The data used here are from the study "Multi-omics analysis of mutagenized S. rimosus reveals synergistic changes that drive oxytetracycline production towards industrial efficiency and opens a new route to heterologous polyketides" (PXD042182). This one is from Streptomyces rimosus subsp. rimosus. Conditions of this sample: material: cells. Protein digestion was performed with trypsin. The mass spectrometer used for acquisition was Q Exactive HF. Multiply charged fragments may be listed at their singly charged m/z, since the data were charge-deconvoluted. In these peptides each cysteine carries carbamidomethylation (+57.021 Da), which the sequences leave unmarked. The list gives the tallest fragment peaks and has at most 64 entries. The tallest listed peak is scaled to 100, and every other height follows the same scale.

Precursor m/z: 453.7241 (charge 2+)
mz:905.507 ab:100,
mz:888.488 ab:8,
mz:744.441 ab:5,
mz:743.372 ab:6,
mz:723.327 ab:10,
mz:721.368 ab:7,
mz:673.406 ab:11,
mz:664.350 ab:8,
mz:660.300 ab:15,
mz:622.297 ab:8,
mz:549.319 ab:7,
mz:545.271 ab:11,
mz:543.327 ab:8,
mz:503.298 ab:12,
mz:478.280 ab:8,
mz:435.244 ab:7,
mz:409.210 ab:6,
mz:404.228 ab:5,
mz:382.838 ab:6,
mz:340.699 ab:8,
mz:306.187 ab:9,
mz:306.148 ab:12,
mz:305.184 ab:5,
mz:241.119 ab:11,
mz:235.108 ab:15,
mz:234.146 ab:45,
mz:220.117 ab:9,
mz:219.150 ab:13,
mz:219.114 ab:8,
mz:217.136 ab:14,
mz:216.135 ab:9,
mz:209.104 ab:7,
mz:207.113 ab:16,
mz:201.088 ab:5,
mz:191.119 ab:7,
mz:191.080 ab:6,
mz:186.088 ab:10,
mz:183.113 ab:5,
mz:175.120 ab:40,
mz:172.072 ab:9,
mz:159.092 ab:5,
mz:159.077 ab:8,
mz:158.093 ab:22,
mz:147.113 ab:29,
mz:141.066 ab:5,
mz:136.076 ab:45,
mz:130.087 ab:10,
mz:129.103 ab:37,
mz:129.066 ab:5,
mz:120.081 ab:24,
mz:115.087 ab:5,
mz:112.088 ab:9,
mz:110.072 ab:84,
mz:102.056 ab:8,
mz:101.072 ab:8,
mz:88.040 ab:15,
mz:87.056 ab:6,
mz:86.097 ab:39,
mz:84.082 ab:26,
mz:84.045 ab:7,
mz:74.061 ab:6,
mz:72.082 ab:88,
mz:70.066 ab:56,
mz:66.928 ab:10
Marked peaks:
175.120	y1 +R
478.280	y4 +GFV
549.319	y5 +A
664.350	y6 +D
172.072	b3 +GGG
158.093	y1-17
404.228	y3-17
87.056	a2
186.088	int GGA
72.082	Imm-V
88.040	Imm-D
112.088	Imm-R-17
120.081	Imm-F
Best match: GGGADAGFVR - 0.99
Bond coverage: 5 of 9; Species: Streptomyces rimosus; Measured neutral mass: 905.434 Da; Order taken from the database: G7-V9